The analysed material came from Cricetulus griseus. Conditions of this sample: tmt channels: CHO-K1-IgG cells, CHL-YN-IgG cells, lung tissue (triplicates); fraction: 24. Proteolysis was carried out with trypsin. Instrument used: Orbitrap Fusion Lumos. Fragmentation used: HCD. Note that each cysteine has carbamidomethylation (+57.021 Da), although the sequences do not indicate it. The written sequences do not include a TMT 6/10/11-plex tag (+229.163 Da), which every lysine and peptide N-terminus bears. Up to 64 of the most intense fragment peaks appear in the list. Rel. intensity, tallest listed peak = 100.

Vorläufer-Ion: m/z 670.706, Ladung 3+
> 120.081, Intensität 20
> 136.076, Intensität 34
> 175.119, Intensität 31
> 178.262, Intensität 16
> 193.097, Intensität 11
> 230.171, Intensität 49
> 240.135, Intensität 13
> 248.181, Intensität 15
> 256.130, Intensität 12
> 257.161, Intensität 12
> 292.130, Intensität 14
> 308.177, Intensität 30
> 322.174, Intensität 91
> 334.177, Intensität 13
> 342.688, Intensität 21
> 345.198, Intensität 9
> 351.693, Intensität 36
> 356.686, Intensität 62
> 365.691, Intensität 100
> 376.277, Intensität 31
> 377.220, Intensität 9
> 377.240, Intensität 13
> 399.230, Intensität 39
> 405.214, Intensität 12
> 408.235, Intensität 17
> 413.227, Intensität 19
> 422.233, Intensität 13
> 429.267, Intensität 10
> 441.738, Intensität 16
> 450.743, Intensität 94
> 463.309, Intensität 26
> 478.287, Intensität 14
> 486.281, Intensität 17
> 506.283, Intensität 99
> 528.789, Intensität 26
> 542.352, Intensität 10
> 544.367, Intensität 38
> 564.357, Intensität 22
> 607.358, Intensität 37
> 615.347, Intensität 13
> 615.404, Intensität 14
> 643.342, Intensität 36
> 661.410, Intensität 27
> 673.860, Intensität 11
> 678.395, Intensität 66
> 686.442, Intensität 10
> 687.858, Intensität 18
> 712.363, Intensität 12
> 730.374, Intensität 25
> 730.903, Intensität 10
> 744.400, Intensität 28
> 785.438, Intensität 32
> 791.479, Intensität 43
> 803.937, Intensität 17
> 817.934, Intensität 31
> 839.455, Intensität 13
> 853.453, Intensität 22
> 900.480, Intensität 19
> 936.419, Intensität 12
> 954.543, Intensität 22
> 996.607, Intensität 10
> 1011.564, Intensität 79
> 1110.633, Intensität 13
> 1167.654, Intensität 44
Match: FEHSLGVGYLAGYLVR - almost certain
Modifications: only the fixed ones
Theoretical neutral mass: 2009.0937 Da
Bond coverage: 12 of 15
Neutral mass: 2009.096 Da
Order not shown by the fragments: G12-V15
Fragment assignments: 365.69 -> b(4)²⁺, 506.28 -> b(2), 450.74 -> b(6)²⁺, 322.17 -> b(3)²⁺, 1011.56 -> y(9), 678.40 -> y(6), 356.69 -> b(4)-H2O²⁺, 230.17 -> intact tag, 1167.65 -> y(11), 791.48 -> y(7), 607.36 -> y(5), 643.34 -> b(3), 136.08 -> imm. Y, 175.12 -> y(1), 744.40 -> y(14)-NH3²⁺, 528.79 -> b(8)²⁺, 730.37 -> b(4), 954.54 -> y(8), 120.08 -> imm. F, 900.48 -> b(6), 413.23 -> b(5)-H2O²⁺, 441.74 -> b(6)-H2O²⁺, 478.29 -> a(2), 292.13 -> internal AGY, 377.24 -> b(1), 615.35 -> a(3), 422.23 -> b(5)²⁺, 334.18 -> internal GYL, 1110.63 -> y(10), 712.36 -> b(4)-H2O, 405.21 -> internal GYLA, 257.16 -> y(2)-NH3